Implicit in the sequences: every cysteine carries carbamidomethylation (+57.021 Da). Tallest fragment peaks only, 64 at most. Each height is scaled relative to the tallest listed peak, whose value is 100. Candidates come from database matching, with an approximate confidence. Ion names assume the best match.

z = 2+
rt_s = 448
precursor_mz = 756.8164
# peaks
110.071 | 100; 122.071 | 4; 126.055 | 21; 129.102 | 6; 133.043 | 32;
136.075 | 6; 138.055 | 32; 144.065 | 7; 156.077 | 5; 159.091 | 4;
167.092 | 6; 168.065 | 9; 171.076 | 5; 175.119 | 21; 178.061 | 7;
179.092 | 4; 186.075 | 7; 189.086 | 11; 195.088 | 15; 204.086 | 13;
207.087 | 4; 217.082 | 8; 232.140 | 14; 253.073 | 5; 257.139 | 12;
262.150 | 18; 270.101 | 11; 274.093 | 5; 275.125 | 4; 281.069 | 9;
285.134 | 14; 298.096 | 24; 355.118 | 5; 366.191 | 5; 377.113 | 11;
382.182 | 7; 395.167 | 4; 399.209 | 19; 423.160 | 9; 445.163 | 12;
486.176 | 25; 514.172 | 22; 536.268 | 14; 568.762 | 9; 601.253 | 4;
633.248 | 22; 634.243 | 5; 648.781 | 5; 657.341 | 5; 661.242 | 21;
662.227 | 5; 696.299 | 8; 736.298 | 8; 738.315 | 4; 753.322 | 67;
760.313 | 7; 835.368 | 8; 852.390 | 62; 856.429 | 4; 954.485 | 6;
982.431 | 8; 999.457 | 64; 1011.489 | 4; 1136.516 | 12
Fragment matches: y_1 +R = 175.119 | y_2 +S = 262.150 | y_3 +H = 399.209 | y_4 +H = 536.268 | y_5 +C = 696.299 | y_6 +G = 753.322 | y_7 +V = 852.390 | y_8 +F = 999.457 | y_9 +H = 1136.516 | y_9²⁺ = 568.762 | y_10²⁺ +C = 648.781 | b_2 +SE = 217.082 | b_3 +C = 377.113 | b_4 +H = 514.172 | b_5 +F = 661.242 | b_6 +V = 760.313 | y_3-NH3 = 382.182 | y_6-NH3 = 736.298 | y_7-NH3 = 835.368 | y_8-NH3 = 982.431 | a_2 = 189.086 | a_4 = 486.176 | a_5 = 633.248 | int. HF-CO = 257.139 | int. CH-CO = 270.101 | int. HH = 275.125 | int. HF = 285.134 | int. CH = 298.096 | int. GCH = 355.118 | int. CHF = 445.163 | imm H = 110.071 | imm C(cam) = 133.043
Call: SECHFVGCHHSR
Confidence: 99%
Species: Homo sapiens; Observed mass: 1511.618 Da

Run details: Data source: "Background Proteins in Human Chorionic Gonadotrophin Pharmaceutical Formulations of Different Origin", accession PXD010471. Organism(s): Homo sapiens. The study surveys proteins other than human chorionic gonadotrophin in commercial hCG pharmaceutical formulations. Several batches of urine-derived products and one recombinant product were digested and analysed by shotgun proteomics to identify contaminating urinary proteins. Formulations dissolved in 50 mM TEAB, reduced with DTT, alkylated with iodoacetamide, trypsin-digested overnight; LC-MS/MS on a Q Exactive. Digestion protease: trypsin. Instrument used: Q Exactive. Fragmentation used: HCD.